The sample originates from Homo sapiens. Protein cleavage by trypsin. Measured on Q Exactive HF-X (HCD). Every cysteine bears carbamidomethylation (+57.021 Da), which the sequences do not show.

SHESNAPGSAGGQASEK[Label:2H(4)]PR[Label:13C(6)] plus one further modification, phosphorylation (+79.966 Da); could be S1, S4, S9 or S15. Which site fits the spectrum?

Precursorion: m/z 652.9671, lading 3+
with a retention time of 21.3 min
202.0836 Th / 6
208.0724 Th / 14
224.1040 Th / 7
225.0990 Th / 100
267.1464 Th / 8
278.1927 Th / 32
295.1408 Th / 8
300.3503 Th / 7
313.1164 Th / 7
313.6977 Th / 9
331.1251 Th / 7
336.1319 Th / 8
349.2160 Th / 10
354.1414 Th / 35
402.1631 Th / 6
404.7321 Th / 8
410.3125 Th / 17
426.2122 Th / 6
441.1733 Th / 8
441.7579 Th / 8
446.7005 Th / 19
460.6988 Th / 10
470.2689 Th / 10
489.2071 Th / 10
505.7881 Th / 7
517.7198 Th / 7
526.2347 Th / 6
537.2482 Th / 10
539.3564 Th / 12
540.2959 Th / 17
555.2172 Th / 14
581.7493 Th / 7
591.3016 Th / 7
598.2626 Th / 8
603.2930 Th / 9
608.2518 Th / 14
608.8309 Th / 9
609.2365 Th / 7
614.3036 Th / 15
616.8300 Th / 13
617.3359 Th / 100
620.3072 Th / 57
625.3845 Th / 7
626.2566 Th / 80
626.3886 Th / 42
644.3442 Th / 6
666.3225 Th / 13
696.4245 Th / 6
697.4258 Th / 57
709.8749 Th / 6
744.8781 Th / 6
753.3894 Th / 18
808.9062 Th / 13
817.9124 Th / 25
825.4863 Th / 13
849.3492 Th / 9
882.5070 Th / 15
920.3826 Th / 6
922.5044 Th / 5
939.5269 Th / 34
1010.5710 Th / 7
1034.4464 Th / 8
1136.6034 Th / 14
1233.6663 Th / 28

b5 at 555.2172, b6 at 626.2566 and y13++ at 666.3225: consistent with S9, not with S4. A modification at S9 accounts for y5 at 626.3886, y6 at 697.4258 and y9 at 939.5269, whereas one at S15 does not. b2 at 225.0990, b3 at 354.1414 and b6 at 626.2566 will fit S9 but will not fit S1. Site assignment: S9 (SHESNAPGS[Phospho]AGGQASEK[Label:2H(4)]PR[Label:13C(6)]).

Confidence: very high, 99%
Annotation:
| m/z | ion |
|---|---|
| 202.0836 | int. SN |
| 225.0990 | b2 |
| 278.1927 | y2 |
| 313.1164 | int. ESN-H2O |
| 313.6977 | y5++ |
| 331.1251 | int. ESN |
| 336.1319 | b3-H2O |
| 349.2160 | y6++ |
| 354.1414 | b3 |
| 402.1631 | int. ESNA |
| 404.7321 | y7-NH3++ |
| 410.3125 | y3 |
| 441.1733 | b4 |
| 441.7579 | y8++ |
| 460.6988 | b10-H3PO4++ |
| 470.2689 | y9++ |
| 489.2071 | b11-H3PO4++ |
| 505.7881 | y10++ |
| 517.7198 | b12-H3PO4++ |
| 539.3564 | y4 |
| 540.2959 | y11-H3PO4++ |
| 555.2172 | b5 |
| 581.7493 | b13-H3PO4++ |
| 598.2626 | a6 |
| 617.3359 | y13-H3PO4++ |
| 620.3072 | parent-H3PO4+++ |
| 626.2566 | b6 |
| 626.3886 | y5 |
| 666.3225 | y13++ |
| 697.4258 | y6 |
| 709.8749 | y15-H3PO4++ |
| 753.3894 | y16-H3PO4++ |
| 817.9124 | y17-H3PO4++ |
| 825.4863 | y7 |
| 849.3492 | b9-H3PO4 |
| 882.5070 | y8 |
| 920.3826 | b10-H3PO4 |
| 922.5044 | y9-NH3 |
| 939.5269 | y9 |
| 1010.5710 | y10 |
| 1136.6034 | y12-H3PO4 |
| 1233.6663 | y13-H3PO4 |